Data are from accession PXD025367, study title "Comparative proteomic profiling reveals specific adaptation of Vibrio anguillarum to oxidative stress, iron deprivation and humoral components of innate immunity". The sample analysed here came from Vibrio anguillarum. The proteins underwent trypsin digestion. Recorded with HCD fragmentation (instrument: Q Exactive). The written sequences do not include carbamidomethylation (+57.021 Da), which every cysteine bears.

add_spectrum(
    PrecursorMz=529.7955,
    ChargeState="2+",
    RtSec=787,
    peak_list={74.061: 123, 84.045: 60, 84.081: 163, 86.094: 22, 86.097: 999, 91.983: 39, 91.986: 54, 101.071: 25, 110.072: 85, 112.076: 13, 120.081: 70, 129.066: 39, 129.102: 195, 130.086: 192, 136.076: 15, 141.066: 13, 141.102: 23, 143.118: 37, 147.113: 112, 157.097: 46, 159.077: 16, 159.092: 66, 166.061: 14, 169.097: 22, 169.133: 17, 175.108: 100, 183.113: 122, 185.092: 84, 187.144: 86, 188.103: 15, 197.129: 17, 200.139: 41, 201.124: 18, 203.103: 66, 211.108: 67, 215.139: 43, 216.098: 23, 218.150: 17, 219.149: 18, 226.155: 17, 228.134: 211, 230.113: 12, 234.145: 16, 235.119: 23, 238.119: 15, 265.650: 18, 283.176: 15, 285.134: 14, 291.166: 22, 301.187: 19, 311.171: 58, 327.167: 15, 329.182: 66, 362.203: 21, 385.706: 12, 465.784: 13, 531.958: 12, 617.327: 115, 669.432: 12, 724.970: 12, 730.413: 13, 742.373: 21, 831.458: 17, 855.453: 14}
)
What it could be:
1. LNTLSPAAGSK, 99%
Modifications: none
Elemental formula: C45H79N13O16
Precursor error: -0.3 ppm
Protein: Large ribosomal subunit protein uL15 (rplO, A0A191W6K4)
Residues: 3-13
Peak identities:
m/z 147.113: y1
m/z 234.145: y2
m/z 291.166: y3
m/z 362.203: y4
m/z 265.650: y6 2+
m/z 617.327: y7
m/z 730.413: y8
m/z 831.458: y9
m/z 228.134: b2
m/z 329.182: b3
m/z 129.102: y1-H2O
m/z 130.086: y1-NH3
m/z 211.108: b2-NH3
m/z 311.171: b3-H2O
m/z 200.139: a2
m/z 301.187: a3
m/z 101.071: internal AG-CO
m/z 129.066: internal AG
m/z 141.102: internal PA-CO
m/z 157.097: internal SP-CO
m/z 169.097: internal PA
m/z 183.113: internal LS-H2O
m/z 185.092: internal SP
m/z 187.144: internal TL-CO
m/z 188.103: internal NT-CO
m/z 197.129: internal TL-H2O
m/z 201.124: internal LS
m/z 215.139: internal TL
m/z 216.098: internal NT
m/z 327.167: internal SPAA
m/z 74.061: immonium T
m/z 84.081: immonium K-NH3
m/z 86.097: immonium L/I